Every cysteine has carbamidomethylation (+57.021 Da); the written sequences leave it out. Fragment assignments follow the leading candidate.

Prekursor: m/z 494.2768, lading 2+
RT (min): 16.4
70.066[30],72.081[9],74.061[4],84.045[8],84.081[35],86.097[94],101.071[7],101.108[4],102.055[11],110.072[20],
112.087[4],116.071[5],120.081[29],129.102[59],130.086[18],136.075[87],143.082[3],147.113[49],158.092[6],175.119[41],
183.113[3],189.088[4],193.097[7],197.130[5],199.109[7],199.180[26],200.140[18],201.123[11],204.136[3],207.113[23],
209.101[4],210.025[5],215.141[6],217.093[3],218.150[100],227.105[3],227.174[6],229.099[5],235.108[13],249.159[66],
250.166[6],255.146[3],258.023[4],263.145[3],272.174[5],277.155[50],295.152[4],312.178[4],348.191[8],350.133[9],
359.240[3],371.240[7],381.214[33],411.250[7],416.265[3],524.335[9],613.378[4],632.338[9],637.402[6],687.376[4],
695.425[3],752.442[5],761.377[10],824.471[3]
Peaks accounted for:
- y(1), 175.12
- y(2), 312.18
- y(3), 411.25
- y(4), 524.34
- y(6), 752.44
- b(2), 235.11
- b(3), 350.13
- y(1)-NH3, 158.09
- y(2)-NH3, 295.15
- b(2)-H2O, 217.09
- a(2), 207.11
- immonium V, 72.08
- immonium L/I, 86.10
- immonium H, 110.07
- immonium R-NH3, 112.09
- immonium Y, 136.08
Candidate: YADIIVHR isolated at M+1
Est. probability: 80%
Other contenders: LLESEQLR (prob. 15%)
Measured neutral mass: 986.539 Da (M+1 peak)

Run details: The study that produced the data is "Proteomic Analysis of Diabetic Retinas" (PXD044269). The biological material was derived from Mus musculus. Recorded for this sample: strain: C57BL/6J; material: retina; extract: global proteome (no glycan enrichment). Protease used: trypsin. The instrument in this experiment was LTQ Orbitrap Velos; ions were fragmented by HCD.